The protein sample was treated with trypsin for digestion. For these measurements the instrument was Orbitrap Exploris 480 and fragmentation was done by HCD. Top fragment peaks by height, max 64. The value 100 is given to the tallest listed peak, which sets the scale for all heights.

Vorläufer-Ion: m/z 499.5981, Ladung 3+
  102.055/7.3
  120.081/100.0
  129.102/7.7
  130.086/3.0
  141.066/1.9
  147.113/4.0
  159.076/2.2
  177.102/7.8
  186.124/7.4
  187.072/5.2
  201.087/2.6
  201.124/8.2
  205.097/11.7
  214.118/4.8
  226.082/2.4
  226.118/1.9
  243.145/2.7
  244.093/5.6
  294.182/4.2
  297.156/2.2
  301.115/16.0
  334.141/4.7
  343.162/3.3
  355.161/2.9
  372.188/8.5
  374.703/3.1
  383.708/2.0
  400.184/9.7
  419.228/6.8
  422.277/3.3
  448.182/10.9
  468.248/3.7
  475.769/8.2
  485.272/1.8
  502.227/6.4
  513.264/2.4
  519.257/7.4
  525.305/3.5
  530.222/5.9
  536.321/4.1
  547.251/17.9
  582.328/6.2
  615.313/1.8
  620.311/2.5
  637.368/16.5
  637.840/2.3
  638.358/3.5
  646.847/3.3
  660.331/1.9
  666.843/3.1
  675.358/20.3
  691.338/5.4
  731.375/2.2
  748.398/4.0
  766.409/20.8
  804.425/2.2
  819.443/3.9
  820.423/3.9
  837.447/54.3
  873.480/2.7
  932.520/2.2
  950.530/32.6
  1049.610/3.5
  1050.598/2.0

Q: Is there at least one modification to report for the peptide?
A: No.

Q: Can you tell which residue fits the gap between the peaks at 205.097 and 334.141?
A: Gap 129.044: glutamate (E), residue mass 129.043.

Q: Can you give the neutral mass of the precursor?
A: Taking the proton mass 1.00728 off the m/z and then multiplying by 3 gives 1495.772 Da.

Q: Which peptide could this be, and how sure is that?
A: FGENVLAETNKFK
Estimated confidence: secure, 99%

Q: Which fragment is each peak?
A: 102.06: imm. E; 120.08: imm. F; 129.10: y(1)-H2O; 130.09: y(1)-NH3; 147.11: y(1); 159.08: int(GE-CO); 177.10: a(2); 186.12: int(NV-CO); 187.07: int(GE); 201.09: int(AE); 205.10: b(2); 214.12: int(NV); 226.08: int(EN-H2O); 243.15: int(NK); 244.09: int(EN); 294.18: y(2); 301.12: int(GEN); 334.14: b(3); 343.16: int(ENV); 374.70: y(6)-H2O++; 383.71: y(6)++; 400.18: int(GENV); 419.23: y(7)++; 422.28: y(3); 448.18: b(4); 475.77: y(8)++; 519.26: a(5); 525.31: y(9)++; 530.22: b(5)-NH3; 536.32: y(4); 547.25: b(5); 582.33: y(10)++; 637.37: y(5); 637.84: y(11)-H2O++; 646.85: y(11)++; 660.33: b(6); 675.36: y(12)++; 731.38: b(7); 748.40: y(6)-H2O; 766.41: y(6); 819.44: y(7)-H2O; 820.42: y(7)-NH3; 837.45: y(7); 932.52: y(8)-H2O; 950.53: y(8); 1049.61: y(9)

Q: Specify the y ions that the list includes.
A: y1, y2, y3, y4, y5, y6, y7, y8, y9, y10, y11 and y12.

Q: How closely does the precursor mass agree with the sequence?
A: Error +3.6 ppm vs. calculated m/z 499.5963.

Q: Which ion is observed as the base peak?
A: For m/z 120.081, the assignment is imm. F: the immonium ion of phenylalanine.

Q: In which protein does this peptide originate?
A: Oligopeptidase A (Celly_2107, F0REF3, Cellulophaga lytica), residues 165 to 177.